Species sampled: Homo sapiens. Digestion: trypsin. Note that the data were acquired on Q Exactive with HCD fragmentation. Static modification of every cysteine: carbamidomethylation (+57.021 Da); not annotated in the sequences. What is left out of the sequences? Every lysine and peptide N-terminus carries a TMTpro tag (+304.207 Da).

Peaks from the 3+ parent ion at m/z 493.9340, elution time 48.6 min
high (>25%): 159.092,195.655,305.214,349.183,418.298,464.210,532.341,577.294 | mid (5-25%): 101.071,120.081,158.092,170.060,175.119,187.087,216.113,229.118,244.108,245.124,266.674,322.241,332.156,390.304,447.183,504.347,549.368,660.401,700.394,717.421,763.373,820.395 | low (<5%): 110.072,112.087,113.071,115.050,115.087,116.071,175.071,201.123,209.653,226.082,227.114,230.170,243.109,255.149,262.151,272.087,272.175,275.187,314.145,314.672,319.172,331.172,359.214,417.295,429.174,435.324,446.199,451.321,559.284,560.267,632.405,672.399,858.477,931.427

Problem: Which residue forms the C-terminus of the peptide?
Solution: Arginine, symbol R.

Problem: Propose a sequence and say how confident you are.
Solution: INQGWLDSSR
ID confidence: near certain, 99%
Other possibilities: none

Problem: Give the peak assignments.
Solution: [(101.071, "imm. Q"), (112.087, "imm. R-NH3"), (158.092, "y1-NH3"), (159.092, "imm. W"), (175.071, "int. SS"), (175.119, "y1"), (201.123, "int. LD-CO"), (216.113, "int. GW-CO"), (229.118, "int. LD"), (243.109, "int. NQ"), (244.108, "int. GW"), (245.124, "y2-NH3"), (262.151, "y2"), (305.214, "whole tag"), (331.172, "y3-H2O"), (332.156, "y3-NH3"), (349.183, "y3"), (390.304, "a1"), (418.298, "b1"), (446.199, "y4-H2O"), (447.183, "y4-NH3"), (464.210, "y4"), (504.347, "a2"), (532.341, "b2"), (559.284, "y5-H2O"), (560.267, "y5-NH3"), (577.294, "y5"), (632.405, "a3"), (660.401, "b3"), (700.394, "b4-NH3"), (717.421, "b4"), (763.373, "y6"), (820.395, "y7"), (931.427, "y8-NH3")]